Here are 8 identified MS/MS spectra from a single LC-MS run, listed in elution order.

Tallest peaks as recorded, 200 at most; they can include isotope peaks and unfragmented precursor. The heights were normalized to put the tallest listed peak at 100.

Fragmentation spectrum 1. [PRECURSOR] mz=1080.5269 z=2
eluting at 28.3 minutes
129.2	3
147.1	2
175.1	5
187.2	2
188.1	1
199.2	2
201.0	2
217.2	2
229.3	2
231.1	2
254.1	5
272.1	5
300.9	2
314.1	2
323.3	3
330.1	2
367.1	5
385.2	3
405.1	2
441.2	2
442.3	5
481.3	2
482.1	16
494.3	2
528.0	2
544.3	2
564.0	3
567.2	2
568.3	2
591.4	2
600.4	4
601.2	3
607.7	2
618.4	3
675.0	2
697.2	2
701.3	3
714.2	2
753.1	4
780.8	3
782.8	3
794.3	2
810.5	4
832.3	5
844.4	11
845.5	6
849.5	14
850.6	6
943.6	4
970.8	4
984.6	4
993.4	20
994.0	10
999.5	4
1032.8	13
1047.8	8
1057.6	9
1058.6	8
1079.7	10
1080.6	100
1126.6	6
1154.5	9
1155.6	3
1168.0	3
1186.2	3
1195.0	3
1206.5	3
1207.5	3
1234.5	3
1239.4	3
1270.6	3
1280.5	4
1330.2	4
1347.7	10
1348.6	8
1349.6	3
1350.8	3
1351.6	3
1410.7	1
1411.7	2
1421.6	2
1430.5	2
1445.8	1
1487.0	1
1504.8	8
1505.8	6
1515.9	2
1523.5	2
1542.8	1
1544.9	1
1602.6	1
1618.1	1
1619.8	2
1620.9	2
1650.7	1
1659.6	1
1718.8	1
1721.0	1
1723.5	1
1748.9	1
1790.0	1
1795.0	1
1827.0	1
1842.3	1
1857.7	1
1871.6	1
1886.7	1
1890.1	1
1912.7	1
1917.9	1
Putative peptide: SSPPATDPGPVPSSPSQEPPTK
How sure: high
Taxon: Mus musculus
Fragment ions:
  442.3 y4
  1057.6 y10
  1154.5 y11
  1504.8 y15
  753.1 y15^2
  1619.8 y16
  1721.0 y17
  993.4 y20^2
  175.1 b2
  272.1 b3
  1718.8 b18
  129.2 y1-18
  231.1 y2-17
  1602.6 y16-17
  984.6 y20-18^2
  254.1 b3-18
  1155.6 y11 M+1
  1505.8 y15 M+1

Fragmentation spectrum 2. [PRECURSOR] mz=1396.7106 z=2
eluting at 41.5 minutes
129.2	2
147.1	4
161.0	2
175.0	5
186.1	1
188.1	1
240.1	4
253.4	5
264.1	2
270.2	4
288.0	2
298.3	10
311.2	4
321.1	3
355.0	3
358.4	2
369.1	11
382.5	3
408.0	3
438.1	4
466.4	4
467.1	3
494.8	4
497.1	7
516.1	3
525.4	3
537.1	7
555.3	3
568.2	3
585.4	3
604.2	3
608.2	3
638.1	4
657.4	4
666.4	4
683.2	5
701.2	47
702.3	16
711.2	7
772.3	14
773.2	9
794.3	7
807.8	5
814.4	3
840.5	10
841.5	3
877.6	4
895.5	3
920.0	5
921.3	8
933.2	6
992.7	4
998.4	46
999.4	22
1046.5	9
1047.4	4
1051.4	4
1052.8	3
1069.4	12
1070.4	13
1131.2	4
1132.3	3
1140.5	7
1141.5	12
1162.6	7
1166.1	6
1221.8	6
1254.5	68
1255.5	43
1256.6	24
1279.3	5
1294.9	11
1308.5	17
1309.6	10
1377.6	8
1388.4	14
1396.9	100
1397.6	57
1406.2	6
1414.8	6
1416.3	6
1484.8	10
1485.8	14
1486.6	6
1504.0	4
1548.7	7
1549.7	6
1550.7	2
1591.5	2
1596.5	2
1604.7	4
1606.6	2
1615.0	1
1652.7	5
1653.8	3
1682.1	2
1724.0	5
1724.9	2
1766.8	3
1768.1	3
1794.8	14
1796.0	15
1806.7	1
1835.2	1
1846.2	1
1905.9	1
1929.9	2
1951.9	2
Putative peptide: IRLSIKEATEQSQPAAAPEAPAAEQGE
How sure: high
Fragment ions:
  604.2 y6
  701.2 y7
  772.3 y8
  998.4 y10
  1069.4 y11
  1140.5 y12
  1308.5 y14
  270.2 b2
  711.2 b6
  840.5 b7
  1141.5 b10
  1484.8 b13
  1652.7 b15
  1724.0 b16
  1794.8 b17
  1046.5 b20^2
  1166.1 b23^2
  516.1 y5-17
  683.2 y7-18
  1051.4 y11-18
  555.3 a5
  1388.4 parent-17^2
  702.3 y7 M+1
  773.2 y8 M+1
  841.5 b7 M+1
  999.4 y10 M+1
  1309.6 y14 M+1
  1653.8 b15 M+1
  1724.9 b16 M+1
  1796.0 b17 M+1

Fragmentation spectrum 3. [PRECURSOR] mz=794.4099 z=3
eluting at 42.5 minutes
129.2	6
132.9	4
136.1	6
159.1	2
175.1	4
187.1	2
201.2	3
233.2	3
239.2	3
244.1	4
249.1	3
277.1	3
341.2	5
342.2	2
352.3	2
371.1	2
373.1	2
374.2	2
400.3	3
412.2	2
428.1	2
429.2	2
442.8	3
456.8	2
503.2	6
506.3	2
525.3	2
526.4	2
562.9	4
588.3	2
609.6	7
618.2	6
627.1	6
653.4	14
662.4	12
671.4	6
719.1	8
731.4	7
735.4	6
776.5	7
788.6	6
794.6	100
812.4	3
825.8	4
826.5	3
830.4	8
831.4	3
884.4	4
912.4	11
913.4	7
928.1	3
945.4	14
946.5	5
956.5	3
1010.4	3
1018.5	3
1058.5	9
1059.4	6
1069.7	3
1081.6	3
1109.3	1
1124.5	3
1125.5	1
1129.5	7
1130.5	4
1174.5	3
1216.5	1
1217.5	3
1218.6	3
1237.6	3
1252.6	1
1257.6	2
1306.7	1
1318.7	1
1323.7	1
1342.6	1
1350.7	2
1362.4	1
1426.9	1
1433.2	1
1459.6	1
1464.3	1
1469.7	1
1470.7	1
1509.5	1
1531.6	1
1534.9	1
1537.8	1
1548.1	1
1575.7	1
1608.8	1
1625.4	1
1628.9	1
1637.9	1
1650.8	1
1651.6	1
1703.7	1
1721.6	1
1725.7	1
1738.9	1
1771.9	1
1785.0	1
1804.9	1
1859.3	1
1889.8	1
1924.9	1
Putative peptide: YINDRHLPDKAIDVIDEAGAR
How sure: high
Fragment ions:
  175.1 y1
  374.2 y4
  503.2 y5
  618.2 y6
  731.4 y7
  830.4 y8
  945.4 y9
  1058.5 y10
  1129.5 y11
  1257.6 y12
  1469.7 y14
  735.4 y14^2
  277.1 b2
  506.3 b4
  400.3 b6^2
  912.4 b7
  456.8 b7^2
  1124.5 b9
  562.9 b9^2
  1252.6 b10
  1323.7 b11
  719.1 b12^2
  776.5 b13^2
  1650.8 b14
  825.8 b14^2
  812.4 y8-18
  373.1 b3-18
  1306.7 b11-17
  653.4 b11-18^2
  249.1 a2
  884.4 a7
  662.4 b5 or b11^2
  788.6 parent-18^3
  136.1 imm Y
  831.4 y8 M+1
  913.4 b7 M+1
  946.5 y9 M+1
  1059.4 y10 M+1
  1125.5 b9 M+1
  1130.5 y11 M+1
  1470.7 y14 M+1
  1651.6 b14 M+1

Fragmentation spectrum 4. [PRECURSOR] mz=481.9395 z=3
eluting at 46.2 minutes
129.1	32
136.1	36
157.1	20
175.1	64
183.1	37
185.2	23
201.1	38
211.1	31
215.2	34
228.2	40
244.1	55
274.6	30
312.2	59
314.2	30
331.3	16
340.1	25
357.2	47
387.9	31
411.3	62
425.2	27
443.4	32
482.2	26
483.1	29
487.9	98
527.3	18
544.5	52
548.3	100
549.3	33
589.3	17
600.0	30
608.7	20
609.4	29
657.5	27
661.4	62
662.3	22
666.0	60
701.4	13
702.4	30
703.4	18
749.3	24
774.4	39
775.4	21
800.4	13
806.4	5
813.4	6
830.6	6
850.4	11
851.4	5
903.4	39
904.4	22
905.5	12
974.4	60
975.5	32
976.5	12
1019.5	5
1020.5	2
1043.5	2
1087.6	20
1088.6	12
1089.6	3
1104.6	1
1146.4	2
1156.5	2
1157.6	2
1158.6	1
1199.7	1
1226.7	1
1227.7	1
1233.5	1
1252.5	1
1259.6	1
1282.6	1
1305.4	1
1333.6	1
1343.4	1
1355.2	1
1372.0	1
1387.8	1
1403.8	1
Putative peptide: INELAELLHVHR
How sure: high
Fragment ions:
  175.1 y1
  312.2 y2
  411.3 y3
  548.3 y4
  274.6 y4^2
  661.4 y5
  331.3 y5^2
  774.4 y6
  387.9 y6^2
  903.4 y7
  974.4 y8
  487.9 y8^2
  1087.6 y9
  544.5 y9^2
  608.7 y10^2
  666.0 y11^2
  228.2 b2
  357.2 b3
  157.1 y1-18
  211.1 b2-17
  340.1 b3-17
  549.3 y4 M+1
  662.3 y5 M+1
  775.4 y6 M+1
  904.4 y7 M+1
  975.5 y8 M+1
  1088.6 y9 M+1

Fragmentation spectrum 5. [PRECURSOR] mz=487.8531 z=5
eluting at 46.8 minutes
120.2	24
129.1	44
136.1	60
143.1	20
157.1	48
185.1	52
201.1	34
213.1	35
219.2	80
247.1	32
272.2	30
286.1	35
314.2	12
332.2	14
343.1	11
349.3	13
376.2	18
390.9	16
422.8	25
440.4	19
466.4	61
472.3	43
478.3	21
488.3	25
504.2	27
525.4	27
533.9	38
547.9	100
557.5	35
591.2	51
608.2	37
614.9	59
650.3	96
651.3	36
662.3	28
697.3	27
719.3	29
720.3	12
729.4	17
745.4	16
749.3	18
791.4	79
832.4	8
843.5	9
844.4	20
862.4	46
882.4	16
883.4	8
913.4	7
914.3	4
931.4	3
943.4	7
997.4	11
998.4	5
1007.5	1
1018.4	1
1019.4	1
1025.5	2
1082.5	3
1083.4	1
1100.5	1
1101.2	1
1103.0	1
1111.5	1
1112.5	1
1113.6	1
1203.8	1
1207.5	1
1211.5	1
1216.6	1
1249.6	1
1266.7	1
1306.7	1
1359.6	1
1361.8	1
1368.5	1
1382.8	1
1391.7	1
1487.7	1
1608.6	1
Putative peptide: RDATFKPDYLDGLVM[Oxidation]HVEKGK
How sure: high
Fragment ions:
  332.2 y3
  697.3 y6
  349.3 y6^2
  844.4 y7
  422.8 y7^2
  943.4 y8
  472.3 y8^2
  1113.6 y10
  557.5 y10^2
  614.9 y11^2
  1082.5 y19^2
  272.2 b2
  343.1 b3
  591.2 b5
  719.3 b6
  931.4 b8
  466.4 b8^2
  547.9 b9^2
  314.2 y3-18
  913.4 b8-18
  129.1 a1 or y1-18
  120.2 imm F
  136.1 imm Y
  720.3 b6 M+1
  914.3 b8-18 M+1

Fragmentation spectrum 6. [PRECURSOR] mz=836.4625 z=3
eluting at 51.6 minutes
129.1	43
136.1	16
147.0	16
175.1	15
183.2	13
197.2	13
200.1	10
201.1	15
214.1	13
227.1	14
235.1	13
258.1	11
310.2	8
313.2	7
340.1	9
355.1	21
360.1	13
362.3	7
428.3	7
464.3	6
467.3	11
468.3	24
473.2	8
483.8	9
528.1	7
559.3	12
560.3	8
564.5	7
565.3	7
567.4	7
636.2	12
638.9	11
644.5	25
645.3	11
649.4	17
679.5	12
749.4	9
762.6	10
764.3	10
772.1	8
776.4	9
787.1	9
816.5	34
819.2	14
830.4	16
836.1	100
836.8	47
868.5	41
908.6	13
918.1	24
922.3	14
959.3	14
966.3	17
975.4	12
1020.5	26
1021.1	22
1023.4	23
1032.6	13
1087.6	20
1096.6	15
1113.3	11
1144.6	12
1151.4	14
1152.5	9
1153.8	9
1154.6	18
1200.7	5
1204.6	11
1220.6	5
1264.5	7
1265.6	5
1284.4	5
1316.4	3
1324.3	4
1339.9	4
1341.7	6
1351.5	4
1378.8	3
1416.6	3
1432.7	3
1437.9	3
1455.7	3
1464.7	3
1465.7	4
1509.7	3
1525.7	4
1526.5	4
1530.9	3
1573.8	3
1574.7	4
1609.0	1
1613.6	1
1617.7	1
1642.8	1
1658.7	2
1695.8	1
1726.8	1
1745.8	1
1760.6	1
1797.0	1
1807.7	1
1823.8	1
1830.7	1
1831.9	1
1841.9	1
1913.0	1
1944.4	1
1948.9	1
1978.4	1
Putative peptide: LPEQPLAGKPVLIQTSSM[Oxidation]GAIGGAR
How sure: high
Fragment ions:
  175.1 y1
  360.1 y4
  473.2 y5
  922.3 y10
  1023.4 y11
  1151.4 y12
  1264.5 y13
  1573.8 y16
  1020.5 y21^2
  340.1 b3
  468.3 b4
  749.4 b7
  567.4 y12-18^2
  183.2 a2
  830.4 parent-18^3
  1152.5 y12 M+1
  1265.6 y13 M+1

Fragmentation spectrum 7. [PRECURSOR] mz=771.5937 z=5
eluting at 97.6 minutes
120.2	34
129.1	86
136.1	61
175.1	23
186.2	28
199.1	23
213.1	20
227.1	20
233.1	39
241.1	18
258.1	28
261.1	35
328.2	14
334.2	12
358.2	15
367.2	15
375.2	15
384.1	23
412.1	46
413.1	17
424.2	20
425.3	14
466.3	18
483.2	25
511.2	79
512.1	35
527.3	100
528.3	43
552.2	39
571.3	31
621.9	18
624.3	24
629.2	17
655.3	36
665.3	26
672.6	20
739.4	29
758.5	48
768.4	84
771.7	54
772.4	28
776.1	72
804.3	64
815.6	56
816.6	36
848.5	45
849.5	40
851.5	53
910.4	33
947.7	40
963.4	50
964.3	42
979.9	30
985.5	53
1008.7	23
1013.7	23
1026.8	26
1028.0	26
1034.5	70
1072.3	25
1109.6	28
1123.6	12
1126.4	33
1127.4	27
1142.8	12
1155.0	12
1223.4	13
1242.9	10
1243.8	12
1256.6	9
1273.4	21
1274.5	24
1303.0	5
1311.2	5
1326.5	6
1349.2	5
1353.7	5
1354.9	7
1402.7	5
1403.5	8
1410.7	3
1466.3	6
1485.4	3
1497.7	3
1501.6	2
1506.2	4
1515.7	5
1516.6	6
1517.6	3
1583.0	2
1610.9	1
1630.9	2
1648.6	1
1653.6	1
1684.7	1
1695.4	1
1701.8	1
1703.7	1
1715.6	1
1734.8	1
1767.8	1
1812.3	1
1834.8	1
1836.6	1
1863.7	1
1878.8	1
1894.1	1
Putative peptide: QEGNVILFIDELHTMVGAGKADGAMDAGNMLKPALAR
How sure: high
Fragment ions:
  175.1 y1
  527.3 y5
  655.3 y6
  328.2 y6^2
  768.4 y7
  1013.7 y9
  571.3 y11^2
  1256.6 y12
  1515.7 y15
  758.5 y15^2
  1630.9 y16
  1701.8 y17
  851.5 y17^2
  979.9 y20^2
  672.6 y21^3
  985.5 y29^3
  1034.5 y30^3
  1109.6 y32^3
  1142.8 y33^3
  1242.9 y36^3
  258.1 b2
  1497.7 y15-18
  241.1 b2-17
  511.2 b5-17
  1353.7 b12-18
  412.1 y4-18 or b4-17
  947.7 y28^3 or b28^3
  120.2 imm F
  512.1 b5-17 M+1
  528.3 y5 M+1

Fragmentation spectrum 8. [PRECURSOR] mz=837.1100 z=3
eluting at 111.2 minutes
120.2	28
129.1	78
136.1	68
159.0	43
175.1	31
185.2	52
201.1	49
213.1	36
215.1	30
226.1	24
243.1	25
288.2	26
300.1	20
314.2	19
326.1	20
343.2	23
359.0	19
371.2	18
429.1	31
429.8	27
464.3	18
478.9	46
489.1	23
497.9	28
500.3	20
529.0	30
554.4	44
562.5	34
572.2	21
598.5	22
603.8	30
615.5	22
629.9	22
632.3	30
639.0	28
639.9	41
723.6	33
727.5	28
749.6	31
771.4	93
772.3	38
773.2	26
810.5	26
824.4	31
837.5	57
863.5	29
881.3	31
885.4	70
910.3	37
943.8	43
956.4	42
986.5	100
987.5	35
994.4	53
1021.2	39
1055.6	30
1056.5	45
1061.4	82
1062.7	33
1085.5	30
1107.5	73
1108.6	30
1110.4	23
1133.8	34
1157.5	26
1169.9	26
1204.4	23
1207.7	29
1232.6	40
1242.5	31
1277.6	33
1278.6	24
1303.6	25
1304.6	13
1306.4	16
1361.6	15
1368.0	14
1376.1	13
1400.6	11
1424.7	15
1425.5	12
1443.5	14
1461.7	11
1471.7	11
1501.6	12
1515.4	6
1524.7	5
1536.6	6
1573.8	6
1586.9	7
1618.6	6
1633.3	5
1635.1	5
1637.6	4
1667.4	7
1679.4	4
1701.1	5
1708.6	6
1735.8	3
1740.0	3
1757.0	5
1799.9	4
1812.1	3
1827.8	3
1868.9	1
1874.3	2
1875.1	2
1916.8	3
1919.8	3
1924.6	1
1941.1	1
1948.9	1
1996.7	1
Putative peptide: LTRAEYEMLVAFVTNPGEILSR
How sure: high
Fragment ions:
  175.1 y1
  771.4 y7
  885.4 y8
  986.5 y9
  1085.5 y10
  1232.6 y11
  1303.6 y12
  824.4 y15^2
  215.1 b2
  371.2 b3
  863.5 b7
  994.4 b8
  497.9 b8^2
  1107.5 b9
  554.4 b9^2
  603.8 b10^2
  1277.6 b11
  1424.7 b12
  343.2 a3
  120.2 imm F
  136.1 imm Y
  772.3 y7 M+1
  987.5 y9 M+1
  1108.6 b9 M+1
  1278.6 b11 M+1
  1304.6 y12 M+1
  1425.5 b12 M+1

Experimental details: Digestion: trypsin. MS/MS on Orbitrap Fusion, fragmentation by HCD. The fragment scans are low resolution (about ±0.5 m/z).